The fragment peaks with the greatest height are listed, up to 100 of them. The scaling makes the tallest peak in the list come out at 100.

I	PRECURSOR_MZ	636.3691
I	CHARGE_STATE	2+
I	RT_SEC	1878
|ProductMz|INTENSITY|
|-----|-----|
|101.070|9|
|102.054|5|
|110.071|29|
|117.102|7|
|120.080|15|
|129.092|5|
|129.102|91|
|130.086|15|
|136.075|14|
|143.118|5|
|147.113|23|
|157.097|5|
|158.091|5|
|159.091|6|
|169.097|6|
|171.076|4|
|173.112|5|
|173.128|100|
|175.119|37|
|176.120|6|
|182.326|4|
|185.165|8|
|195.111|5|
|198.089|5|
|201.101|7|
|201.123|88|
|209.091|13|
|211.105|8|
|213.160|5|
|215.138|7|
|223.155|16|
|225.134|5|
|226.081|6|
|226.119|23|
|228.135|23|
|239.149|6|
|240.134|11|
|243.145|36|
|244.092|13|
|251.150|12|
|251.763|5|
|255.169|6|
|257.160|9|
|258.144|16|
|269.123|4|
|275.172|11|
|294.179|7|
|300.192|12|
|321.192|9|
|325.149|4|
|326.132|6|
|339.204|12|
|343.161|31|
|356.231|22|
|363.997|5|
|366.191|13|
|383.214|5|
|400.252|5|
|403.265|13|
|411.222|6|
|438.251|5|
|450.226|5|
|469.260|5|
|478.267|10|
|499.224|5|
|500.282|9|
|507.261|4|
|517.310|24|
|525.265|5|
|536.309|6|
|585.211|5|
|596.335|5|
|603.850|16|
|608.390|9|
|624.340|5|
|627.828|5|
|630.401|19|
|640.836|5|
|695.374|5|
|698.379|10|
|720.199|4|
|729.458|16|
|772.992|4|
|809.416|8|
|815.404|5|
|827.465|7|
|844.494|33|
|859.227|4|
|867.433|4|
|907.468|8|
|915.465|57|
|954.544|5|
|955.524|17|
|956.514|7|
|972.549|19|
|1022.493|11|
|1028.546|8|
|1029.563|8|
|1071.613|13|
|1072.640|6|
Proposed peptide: SLVQDVINKQK
Estimated confidence: firm, 99%
Mods: none | Chemical formula: C55H98N16O18 | Monoisotopic mass: 1270.7245 Da | Mass error: -0.7 ppm | Explained intensity: 49% | Backbone bonds with an ion: 9 of 10 | Precursor neutral mass: 1270.724 Da | Stretches of unproven order: S1-L2
Annotated peaks:
  101.070 Q immonium
  129.102 y1-H2O
  130.086 y1-NH3
  147.113 y1
  173.128 a2
  201.123 b2
  257.160 y2-H2O
  258.144 y2-NH3
  275.172 y2
  300.192 b3
  343.161 internal VQD
  356.231 internal INK
  403.265 y3
  411.222 b4-NH3
  478.267 y8-NH3^2+
  500.282 y4-NH3
  517.310 y4
  525.265 b5-H2O
  536.309 y9^2+
  624.340 b6-H2O
  630.401 y5
  729.458 y6
  827.465 y7-NH3
  844.494 y7
  954.544 y8-H2O
  955.524 y8-NH3
  972.549 y8
  1071.613 y9

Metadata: Recorded for this sample: run type: standard. Peptide fragmentation: HCD. Origin: chemical peptide synthesis.